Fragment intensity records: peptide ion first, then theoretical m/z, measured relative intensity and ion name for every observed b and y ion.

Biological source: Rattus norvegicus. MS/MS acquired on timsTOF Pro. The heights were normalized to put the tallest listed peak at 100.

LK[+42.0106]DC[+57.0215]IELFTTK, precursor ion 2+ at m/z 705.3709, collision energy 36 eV
mz=248.160 h=60 label=y2
mz=284.197 h=83 label=b2
mz=349.208 h=44 label=y3
mz=399.224 h=23 label=b3
mz=496.277 h=78 label=y4
mz=559.254 h=59 label=b4
mz=609.361 h=91 label=y5
mz=672.339 h=66 label=b5
mz=738.403 h=70 label=y6
mz=801.381 h=74 label=b6
mz=851.487 h=47 label=y7
mz=1011.518 h=89 label=y8
mz=1126.545 h=100 label=y9
mz=1296.650 h=40 label=y10

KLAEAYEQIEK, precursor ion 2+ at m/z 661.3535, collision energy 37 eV
mz=513.303 h=58 label=b5
mz=517.298 h=95 label=y4
mz=646.341 h=84 label=y5
mz=676.366 h=60 label=b6
mz=805.409 h=99 label=b7
mz=809.404 h=52 label=y6
mz=880.441 h=48 label=y7
mz=933.468 h=39 label=b8
mz=1009.484 h=81 label=y8
mz=1080.521 h=100 label=y9
mz=1175.594 h=59 label=b10
mz=1193.605 h=26 label=y10

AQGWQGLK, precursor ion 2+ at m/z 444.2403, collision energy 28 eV
mz=200.103 h=28 label=b2
mz=260.197 h=26 label=y2
mz=317.218 h=21 label=y3
mz=445.277 h=32 label=y4
mz=571.262 h=24 label=b5
mz=631.356 h=22 label=y5
mz=688.378 h=100 label=y6
mz=816.436 h=23 label=y7

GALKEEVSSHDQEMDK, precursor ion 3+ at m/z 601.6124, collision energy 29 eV
mz=393.180 h=87 label=y3
mz=451.687 h=69 label=y7²⁺
mz=650.281 h=48 label=y5
mz=705.828 h=65 label=b13²⁺
mz=717.296 h=94 label=y12²⁺
mz=727.398 h=100 label=b7
mz=765.308 h=81 label=y6
mz=771.349 h=52 label=b14²⁺
mz=781.344 h=64 label=y13²⁺
mz=814.430 h=65 label=b8
mz=828.862 h=44 label=b15²⁺
mz=901.463 h=81 label=b9
mz=902.367 h=64 label=y7
mz=1076.431 h=21 label=y9
mz=1304.542 h=71 label=y11

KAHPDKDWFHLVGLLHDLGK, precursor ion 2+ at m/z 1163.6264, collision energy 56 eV
mz=337.198 h=39 label=b3
mz=432.245 h=34 label=y4
mz=549.278 h=36 label=b5
mz=677.373 h=58 label=b6
mz=792.400 h=9 label=b7
mz=852.494 h=100 label=y8
mz=1534.853 h=39 label=y13

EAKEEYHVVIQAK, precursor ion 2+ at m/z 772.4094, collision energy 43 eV
mz=458.225 h=31 label=b4
mz=459.293 h=61 label=y4
mz=558.361 h=58 label=y5
mz=587.267 h=95 label=b5
mz=657.429 h=65 label=y6
mz=794.488 h=100 label=y7
mz=887.389 h=58 label=b7
mz=957.552 h=59 label=y8
mz=1085.526 h=73 label=b9
mz=1215.637 h=64 label=y10

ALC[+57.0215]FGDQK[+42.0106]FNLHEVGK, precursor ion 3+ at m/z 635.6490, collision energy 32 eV
mz=204.134 h=50 label=y2
mz=303.203 h=57 label=y3
mz=345.159 h=69 label=b3
mz=432.245 h=53 label=y4
mz=472.253 h=36 label=y8²⁺
mz=492.228 h=75 label=b4
mz=557.306 h=44 label=y9²⁺
mz=569.304 h=74 label=y5
mz=621.336 h=69 label=y10²⁺
mz=664.276 h=53 label=b6
mz=678.849 h=43 label=y11²⁺
mz=682.388 h=39 label=y6
mz=707.360 h=91 label=y12²⁺
mz=737.351 h=33 label=b12²⁺
mz=780.894 h=68 label=y13²⁺
mz=796.431 h=50 label=y7
mz=860.909 h=100 label=y14²⁺
mz=917.451 h=65 label=y15²⁺
mz=943.500 h=59 label=y8
mz=962.440 h=55 label=b8
mz=1113.605 h=27 label=y9
mz=1241.664 h=17 label=y10
mz=1336.635 h=35 label=b11
mz=1356.691 h=37 label=y11

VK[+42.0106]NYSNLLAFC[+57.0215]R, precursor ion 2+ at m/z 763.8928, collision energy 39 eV
mz=270.181 h=91 label=b2
mz=335.150 h=24 label=y2
mz=384.224 h=48 label=b3
mz=482.218 h=44 label=y3
mz=547.287 h=24 label=b4
mz=553.255 h=100 label=y4
mz=634.320 h=25 label=b5
mz=666.339 h=66 label=y5
mz=748.362 h=31 label=b6
mz=779.423 h=30 label=y6
mz=861.446 h=40 label=b7
mz=893.466 h=18 label=y7
mz=974.531 h=25 label=b8
mz=980.498 h=62 label=y8
mz=1045.568 h=10 label=b9
mz=1143.562 h=29 label=y9
mz=1257.604 h=90 label=y10
mz=1427.710 h=35 label=y11